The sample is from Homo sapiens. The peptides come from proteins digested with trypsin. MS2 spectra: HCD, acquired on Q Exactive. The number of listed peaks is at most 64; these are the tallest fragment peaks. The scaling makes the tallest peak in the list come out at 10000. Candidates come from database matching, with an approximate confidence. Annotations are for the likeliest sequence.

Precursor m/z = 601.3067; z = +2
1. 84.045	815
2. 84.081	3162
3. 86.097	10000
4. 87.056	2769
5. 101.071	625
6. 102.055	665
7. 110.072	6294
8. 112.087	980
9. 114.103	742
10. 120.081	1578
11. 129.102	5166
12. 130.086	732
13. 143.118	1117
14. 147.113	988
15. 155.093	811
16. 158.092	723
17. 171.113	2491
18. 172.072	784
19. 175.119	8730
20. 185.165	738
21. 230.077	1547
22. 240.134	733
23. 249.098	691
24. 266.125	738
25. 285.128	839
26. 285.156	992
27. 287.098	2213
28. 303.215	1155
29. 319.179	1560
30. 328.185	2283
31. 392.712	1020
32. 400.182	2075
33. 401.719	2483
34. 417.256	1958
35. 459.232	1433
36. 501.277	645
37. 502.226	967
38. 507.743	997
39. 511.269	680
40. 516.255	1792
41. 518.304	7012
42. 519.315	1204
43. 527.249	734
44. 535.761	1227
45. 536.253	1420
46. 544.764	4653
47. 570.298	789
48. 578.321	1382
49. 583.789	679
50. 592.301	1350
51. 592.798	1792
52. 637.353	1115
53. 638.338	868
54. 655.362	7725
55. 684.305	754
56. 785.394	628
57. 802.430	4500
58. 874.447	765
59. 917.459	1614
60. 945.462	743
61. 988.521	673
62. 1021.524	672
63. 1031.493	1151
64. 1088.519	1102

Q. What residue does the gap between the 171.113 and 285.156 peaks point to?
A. They sit 114.043 apart, and that matches asparagine (N) (residue mass 114.043).

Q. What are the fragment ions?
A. [(84.081, "imm. K-NH3"), (86.097, "imm. L/I"), (87.056, "imm. N"), (110.072, "imm. H"), (112.087, "imm. R-NH3"), (120.081, "imm. F"), (143.118, "a2"), (158.092, "y1-NH3"), (171.113, "b2"), (172.072, "internal GN"), (175.119, "y1"), (230.077, "internal ND"), (285.156, "b3"), (287.098, "internal GND"), (303.215, "y2"), (319.179, "y5-H2O++"), (328.185, "y5++"), (392.712, "y6-H2O++"), (400.182, "b4"), (401.719, "y6++"), (417.256, "y3"), (459.232, "y7++"), (501.277, "y4-NH3"), (507.743, "y8-NH3++"), (516.255, "y8++"), (518.304, "y4"), (535.761, "y9-H2O++"), (536.253, "y9-NH3++"), (544.764, "y9++"), (592.301, "p-H2O++"), (592.798, "p-NH3++"), (637.353, "y5-H2O"), (638.338, "y5-NH3"), (655.362, "y5"), (684.305, "b6"), (802.430, "y6"), (917.459, "y7"), (1031.493, "y8"), (1088.519, "y9")]

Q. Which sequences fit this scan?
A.
1) LGNDFHTNKR | 0.99

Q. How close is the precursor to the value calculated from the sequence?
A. m/z calculated: 601.3073. Resulting error: -0.9 ppm.

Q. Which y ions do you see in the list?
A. y1, y2, y3, y4, y5, y6, y7, y8 and y9.

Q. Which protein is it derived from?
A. Small ribosomal subunit protein eS17 (RPS17, P08708), residues 24 to 33.